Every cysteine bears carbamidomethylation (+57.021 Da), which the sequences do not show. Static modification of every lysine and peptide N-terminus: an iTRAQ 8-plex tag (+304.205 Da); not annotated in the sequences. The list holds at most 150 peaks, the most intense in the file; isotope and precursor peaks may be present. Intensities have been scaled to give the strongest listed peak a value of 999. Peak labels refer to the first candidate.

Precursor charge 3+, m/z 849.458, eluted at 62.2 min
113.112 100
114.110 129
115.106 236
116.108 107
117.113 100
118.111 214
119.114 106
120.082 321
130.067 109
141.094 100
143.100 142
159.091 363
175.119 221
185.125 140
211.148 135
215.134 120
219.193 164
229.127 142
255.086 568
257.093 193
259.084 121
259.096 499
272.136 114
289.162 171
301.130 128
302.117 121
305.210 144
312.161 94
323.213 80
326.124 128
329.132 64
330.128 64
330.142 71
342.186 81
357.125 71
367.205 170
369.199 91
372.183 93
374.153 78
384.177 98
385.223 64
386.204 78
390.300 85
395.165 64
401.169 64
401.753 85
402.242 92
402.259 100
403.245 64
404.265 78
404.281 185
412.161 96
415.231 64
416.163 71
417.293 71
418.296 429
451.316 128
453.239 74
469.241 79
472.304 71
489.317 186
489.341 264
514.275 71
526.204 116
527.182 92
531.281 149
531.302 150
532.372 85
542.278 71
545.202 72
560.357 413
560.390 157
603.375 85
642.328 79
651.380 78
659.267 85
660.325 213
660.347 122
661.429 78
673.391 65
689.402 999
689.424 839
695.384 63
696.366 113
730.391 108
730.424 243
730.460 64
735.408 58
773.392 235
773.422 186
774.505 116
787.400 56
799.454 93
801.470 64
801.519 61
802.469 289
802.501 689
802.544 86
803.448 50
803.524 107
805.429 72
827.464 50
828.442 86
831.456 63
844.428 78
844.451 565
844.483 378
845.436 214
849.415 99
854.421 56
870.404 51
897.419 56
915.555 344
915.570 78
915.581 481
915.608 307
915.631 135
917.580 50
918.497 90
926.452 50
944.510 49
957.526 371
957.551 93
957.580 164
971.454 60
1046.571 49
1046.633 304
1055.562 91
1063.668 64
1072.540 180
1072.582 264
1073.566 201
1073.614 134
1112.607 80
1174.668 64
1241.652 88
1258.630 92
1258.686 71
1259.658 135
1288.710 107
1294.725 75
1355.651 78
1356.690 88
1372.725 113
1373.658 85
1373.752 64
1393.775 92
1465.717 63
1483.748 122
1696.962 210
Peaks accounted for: 113.112 is tag reporter, 114.110 is tag reporter, 115.106 is tag reporter, 116.108 is tag reporter, 117.113 is tag reporter, 118.111 is tag reporter, 119.114 is tag reporter, 159.091 is imm(W), 175.119 is y1, 272.136 is y2-NH3, 289.162 is y2, 305.210 is intact tag, 385.223 is y3-NH3, 390.300 is a1, 402.242 is y3, 418.296 is b1, 489.341 is b2, 531.281 is y4, 532.372 is a3, 642.328 is y5-H2O, 660.325 is y5, 689.424 is b4, 773.422 is y6, 774.505 is a5, 802.501 is b5, 844.451 is y7, 915.581 is b6, 957.526 is y8, 1046.633 is b7, 1072.582 is y9, 1174.668 is b8, 1258.630 is y10, 1288.710 is b9, 1355.651 is y11-NH3
Candidate: LAAEILMQNWDIALEELNR
Match confidence: 0.99
Modified residues: only the fixed ones
Molecular formula: C106[13C]7H184N29[15N]O34S
Calculated monoisotopic mass: 2545.3517 Da
Share of listed intensity explained: 34%
Cleavages seen: 17 of 18
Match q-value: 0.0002
Measured neutral mass: 2545.352 Da

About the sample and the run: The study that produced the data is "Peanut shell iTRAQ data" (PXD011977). The sample was obtained from Arachis hypogaea. Recorded for this sample: run type: fraction series; material: shell; extract: high-pH reversed-phase peptide fraction; itraq channels: mixed treatment conditions. Proteins were proteolysed with trypsin. MS/MS acquired on TripleTOF 5600.